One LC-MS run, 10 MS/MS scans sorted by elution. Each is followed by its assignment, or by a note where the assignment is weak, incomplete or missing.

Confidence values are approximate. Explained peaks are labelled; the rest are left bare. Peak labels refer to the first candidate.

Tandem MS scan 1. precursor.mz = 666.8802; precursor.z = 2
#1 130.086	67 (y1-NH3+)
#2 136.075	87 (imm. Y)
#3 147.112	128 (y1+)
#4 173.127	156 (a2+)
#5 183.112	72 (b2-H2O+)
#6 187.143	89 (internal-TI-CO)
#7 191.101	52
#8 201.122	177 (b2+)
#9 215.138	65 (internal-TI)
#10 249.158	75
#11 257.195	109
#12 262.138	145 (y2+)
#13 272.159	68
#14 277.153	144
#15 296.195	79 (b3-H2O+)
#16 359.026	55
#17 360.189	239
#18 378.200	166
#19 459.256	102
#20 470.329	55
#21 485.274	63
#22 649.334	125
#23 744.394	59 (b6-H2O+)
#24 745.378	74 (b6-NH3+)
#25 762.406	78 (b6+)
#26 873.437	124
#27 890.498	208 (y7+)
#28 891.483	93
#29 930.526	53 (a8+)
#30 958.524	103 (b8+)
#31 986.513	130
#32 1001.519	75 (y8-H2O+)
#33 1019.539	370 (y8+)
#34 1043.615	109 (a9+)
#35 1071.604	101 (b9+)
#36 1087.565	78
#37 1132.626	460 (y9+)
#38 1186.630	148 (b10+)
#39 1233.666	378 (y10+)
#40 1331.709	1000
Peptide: VTIEYRPVIDK, probability 0.99
Formula: C61H101N15O18

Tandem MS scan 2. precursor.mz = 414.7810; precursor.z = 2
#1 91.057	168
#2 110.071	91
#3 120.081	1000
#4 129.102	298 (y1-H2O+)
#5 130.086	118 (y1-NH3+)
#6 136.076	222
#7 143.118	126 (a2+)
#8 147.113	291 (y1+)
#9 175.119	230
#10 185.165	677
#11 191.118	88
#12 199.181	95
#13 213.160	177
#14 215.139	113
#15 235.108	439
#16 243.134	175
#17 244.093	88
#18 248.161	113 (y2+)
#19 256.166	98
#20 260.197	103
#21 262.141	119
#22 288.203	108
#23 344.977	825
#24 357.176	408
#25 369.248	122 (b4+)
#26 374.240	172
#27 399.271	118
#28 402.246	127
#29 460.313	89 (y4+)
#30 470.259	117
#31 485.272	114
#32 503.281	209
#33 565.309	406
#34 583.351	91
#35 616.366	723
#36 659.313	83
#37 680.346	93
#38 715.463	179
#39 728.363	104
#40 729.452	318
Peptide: LGVVLVTK, probability 0.90
Formula: C39H73N9O10

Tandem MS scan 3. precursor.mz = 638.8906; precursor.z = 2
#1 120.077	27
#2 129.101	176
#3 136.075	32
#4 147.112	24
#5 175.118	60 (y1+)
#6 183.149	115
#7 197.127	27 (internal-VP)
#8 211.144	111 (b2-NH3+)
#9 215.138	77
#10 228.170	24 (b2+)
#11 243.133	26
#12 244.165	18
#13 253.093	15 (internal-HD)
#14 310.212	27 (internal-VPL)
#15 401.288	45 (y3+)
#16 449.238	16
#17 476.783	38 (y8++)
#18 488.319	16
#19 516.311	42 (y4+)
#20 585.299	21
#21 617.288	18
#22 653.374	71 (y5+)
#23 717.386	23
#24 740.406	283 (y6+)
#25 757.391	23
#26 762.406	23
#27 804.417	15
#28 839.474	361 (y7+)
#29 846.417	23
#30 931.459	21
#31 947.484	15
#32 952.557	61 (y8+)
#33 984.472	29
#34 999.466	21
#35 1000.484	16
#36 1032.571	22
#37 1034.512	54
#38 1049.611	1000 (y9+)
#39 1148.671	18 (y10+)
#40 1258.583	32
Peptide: KVPLVSHDLIR, probability 0.99
Formula: C58H101N17O15

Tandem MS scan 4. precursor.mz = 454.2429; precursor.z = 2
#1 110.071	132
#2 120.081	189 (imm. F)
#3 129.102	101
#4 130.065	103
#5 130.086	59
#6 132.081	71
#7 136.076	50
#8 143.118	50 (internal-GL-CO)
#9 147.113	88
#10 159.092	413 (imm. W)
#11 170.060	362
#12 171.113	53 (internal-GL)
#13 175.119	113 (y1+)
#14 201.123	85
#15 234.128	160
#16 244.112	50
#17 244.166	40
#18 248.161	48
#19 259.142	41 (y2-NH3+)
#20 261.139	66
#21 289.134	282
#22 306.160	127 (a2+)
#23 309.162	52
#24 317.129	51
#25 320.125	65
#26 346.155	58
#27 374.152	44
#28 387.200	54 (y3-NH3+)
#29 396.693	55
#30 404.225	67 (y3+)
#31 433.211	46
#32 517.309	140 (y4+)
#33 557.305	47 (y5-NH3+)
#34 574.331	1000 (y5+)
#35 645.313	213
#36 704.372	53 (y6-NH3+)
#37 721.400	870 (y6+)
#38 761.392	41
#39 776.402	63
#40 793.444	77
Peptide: WFGLQTR, probability 0.99
Formula: C43H62N12O10
From protein: Phosphatidylinositol transfer protein N-terminal domain-containing protein (g.40960, A0A1B6FGX0)
Position in protein: 202-208

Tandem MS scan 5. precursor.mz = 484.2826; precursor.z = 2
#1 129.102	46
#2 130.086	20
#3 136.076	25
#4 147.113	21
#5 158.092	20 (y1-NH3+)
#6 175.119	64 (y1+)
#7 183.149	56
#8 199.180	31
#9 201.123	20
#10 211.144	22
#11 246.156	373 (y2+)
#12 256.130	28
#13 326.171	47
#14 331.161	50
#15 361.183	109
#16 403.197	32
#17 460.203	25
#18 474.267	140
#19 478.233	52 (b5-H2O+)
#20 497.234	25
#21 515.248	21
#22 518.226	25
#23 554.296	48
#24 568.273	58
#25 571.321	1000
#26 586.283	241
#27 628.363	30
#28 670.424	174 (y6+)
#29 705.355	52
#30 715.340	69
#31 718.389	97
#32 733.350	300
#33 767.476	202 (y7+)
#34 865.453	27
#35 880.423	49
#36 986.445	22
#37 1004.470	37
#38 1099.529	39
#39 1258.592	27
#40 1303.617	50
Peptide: [Acetyl]-SAPPTLLAR, probability 0.98
Formula: C43H74N12O13
From protein: Staphylococcal nuclease domain-containing protein 1 (g.22034, A0A1B6EL67)
Position in protein: 2-10
Likely interfering peptide: KSDPSAFFPLDAR, charge 3, m/z 484.25; its peaks: b3+ 331.16, y3+ 361.18, y4+ 474.27, b5+ 515.25, y5+ 571.32, b6+ 586.28, y6+ 718.39, b7+ 733.35, y7+ 865.45, b8+ 880.42

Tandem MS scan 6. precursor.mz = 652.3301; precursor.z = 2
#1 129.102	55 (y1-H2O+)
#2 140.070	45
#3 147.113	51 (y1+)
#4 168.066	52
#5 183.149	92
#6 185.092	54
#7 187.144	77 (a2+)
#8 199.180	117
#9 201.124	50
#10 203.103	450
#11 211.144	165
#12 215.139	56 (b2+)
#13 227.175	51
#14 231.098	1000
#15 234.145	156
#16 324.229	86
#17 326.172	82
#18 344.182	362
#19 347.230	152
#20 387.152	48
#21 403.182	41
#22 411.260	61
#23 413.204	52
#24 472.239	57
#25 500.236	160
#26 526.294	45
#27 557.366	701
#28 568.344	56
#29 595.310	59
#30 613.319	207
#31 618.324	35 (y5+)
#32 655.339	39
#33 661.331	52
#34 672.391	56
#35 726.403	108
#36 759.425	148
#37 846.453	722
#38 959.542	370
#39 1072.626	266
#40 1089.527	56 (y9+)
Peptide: TLNEVEWLGDK, probability 0.90
Formula: C58H90N14O20
Likely interfering peptide: TELLSSDPLISK, charge 2, m/z 651.86; its peaks: b2+ 231.10, y2+ 234.15, b3+ 344.18, y3+ 347.23, y5+ 557.37, y6+ 672.39, y7+ 759.43, y8+ 846.45, y9+ 959.54, y10+ 1072.63

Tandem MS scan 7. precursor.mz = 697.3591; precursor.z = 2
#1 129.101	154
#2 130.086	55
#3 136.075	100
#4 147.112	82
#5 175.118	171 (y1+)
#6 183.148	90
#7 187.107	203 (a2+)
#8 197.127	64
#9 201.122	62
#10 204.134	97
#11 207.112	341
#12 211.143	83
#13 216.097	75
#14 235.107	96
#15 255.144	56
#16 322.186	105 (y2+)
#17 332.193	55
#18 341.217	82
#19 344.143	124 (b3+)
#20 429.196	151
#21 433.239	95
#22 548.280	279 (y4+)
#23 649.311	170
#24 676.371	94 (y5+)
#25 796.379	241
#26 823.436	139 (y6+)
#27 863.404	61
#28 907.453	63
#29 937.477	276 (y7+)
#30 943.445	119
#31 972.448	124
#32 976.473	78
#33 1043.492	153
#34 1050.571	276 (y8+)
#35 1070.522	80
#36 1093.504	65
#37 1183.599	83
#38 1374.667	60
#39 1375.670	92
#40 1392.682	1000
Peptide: DVELNFKPEFR, probability 0.99
Formula: C64H96N16O19

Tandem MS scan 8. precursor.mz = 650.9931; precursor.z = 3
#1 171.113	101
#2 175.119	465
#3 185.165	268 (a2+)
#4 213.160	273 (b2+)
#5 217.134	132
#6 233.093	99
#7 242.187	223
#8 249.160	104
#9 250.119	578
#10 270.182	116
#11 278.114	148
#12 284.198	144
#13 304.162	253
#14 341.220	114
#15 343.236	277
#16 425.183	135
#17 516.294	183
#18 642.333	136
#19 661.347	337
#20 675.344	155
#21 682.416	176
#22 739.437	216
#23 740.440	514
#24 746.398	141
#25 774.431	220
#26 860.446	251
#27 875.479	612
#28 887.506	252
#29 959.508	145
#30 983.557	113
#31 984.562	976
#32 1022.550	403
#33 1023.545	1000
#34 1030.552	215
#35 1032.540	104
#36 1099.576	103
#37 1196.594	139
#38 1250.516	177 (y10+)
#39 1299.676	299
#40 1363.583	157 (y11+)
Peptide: VLVIYLDENHFDMQSK, probability 0.60
Likely interfering peptide: NYFTINQLMR, charge 2, m/z 650.33; its peaks: y1+ 175.12, b2+ 278.11, b3+ 425.18, y5+ 661.35, y6+ 774.43, y7+ 875.48, y8+ 1022.55

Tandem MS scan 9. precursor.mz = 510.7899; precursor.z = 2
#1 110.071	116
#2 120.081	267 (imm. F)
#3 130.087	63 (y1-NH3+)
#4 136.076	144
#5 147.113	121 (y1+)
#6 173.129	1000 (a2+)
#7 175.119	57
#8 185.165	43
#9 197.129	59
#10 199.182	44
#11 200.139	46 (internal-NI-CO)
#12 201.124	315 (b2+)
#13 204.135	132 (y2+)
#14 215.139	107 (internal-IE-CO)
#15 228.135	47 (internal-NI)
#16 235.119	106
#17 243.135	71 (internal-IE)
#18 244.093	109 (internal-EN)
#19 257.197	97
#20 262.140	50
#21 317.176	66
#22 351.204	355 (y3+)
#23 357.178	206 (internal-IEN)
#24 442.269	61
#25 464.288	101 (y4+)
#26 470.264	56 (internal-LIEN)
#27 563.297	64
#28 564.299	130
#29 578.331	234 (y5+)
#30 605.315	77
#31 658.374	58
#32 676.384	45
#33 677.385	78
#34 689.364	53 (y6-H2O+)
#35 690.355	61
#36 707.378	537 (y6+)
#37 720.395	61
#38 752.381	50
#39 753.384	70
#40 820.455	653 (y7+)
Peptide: SLIENIFGK, probability 0.99
Formula: C47H77N11O14
Likely interfering peptide: HPSAIGIVFTEIDK, charge 3, m/z 509.61; its peaks: b2+ 235.12, y2+ 262.14, b6+ 563.30, y5+ 605.32, b7+ 676.38, y6+ 752.38

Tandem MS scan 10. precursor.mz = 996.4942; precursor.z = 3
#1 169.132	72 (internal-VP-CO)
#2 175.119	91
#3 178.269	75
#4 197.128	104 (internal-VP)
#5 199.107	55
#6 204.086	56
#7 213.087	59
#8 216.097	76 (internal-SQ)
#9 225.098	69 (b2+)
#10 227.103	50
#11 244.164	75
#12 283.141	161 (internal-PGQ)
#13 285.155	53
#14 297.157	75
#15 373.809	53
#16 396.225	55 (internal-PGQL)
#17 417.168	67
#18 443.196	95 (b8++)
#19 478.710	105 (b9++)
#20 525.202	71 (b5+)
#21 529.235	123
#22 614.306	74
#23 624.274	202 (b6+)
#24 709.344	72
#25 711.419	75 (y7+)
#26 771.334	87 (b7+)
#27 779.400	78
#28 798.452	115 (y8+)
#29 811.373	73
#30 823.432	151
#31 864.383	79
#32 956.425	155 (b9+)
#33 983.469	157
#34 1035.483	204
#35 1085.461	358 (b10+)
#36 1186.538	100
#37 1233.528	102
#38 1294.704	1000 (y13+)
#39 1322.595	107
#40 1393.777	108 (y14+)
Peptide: SHGQDVFNAEFSQFVPGQLTSSGLGHIK, probability 0.90
Formula: C133H199N37O42
From protein: Cilia- and flagella-associated protein 44 (g.23961, A0A1B6FQT9)
Position in protein: 216-243

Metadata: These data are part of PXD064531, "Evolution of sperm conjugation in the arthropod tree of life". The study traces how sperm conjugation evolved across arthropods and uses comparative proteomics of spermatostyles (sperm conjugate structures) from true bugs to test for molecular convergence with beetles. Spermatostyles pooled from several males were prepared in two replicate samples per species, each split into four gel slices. Experimental condition: organism: Cuerna striata; material: spermatostyles (pooled from several males); extract: SDS-PAGE gel slice, in-gel tryptic digest; fraction: gel slice 2. Peptides were produced with trypsin as the protease. The peptides were measured on Orbitrap Fusion Lumos.